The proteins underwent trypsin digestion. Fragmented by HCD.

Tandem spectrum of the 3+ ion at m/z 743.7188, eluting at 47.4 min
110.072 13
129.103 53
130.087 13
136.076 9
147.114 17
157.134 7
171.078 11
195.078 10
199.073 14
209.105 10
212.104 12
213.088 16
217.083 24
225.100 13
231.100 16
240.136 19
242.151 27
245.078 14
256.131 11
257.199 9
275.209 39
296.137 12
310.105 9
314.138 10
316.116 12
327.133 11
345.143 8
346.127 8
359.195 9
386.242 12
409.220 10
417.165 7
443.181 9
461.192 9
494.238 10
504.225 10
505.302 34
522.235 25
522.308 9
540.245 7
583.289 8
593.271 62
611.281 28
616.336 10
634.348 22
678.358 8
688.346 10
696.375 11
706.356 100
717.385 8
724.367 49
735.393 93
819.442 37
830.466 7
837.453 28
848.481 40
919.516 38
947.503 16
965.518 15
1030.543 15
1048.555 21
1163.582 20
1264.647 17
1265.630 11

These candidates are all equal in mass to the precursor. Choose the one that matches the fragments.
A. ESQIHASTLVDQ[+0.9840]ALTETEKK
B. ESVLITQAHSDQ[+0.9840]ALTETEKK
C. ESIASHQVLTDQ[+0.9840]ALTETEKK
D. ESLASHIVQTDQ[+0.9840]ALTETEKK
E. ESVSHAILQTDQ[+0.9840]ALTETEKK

E
Looking at matched b and y ions, we get 11 for A, 10 for B, 12 for C, 13 for D and 15 for E.

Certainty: very strong
Fragment annotation:
y1: 147.11
y2: 275.21
y4: 505.30
y5: 634.35
y6: 735.39
y7: 848.48
y8: 919.52
y9: 1048.56
y10: 1163.58
b2: 217.08
b5: 540.25
b6: 611.28
b7: 724.37
b8: 837.45
b9: 965.52
y1-H2O: 129.10
y1-NH3: 130.09
y2-H2O: 257.20
y3-H2O: 386.24
y5-H2O: 616.34
y6-H2O: 717.39
y6-H2O 2+: 359.20
y7-H2O: 830.47
y9-H2O: 1030.54
b2-H2O: 199.07
b5-H2O: 522.24
b6-H2O: 593.27
b7-H2O: 706.36
b8-H2O: 819.44
b9-H2O: 947.50
a6: 583.29
a7: 696.38
internal HA: 209.11
internal TE-H2O: 213.09
internal SH: 225.10
internal TE: 231.10
internal LQ: 242.15
internal DQ[+0.9840]: 245.08
internal SHA: 296.14
internal DQ[+0.9840]A: 316.12
internal QTD-H2O: 327.13
internal QTD: 345.14
internal TDQ[+0.9840]: 346.13
internal SHAI: 409.22
internal TDQ[+0.9840]A: 417.17
internal TETE: 461.19
Imm-H: 110.07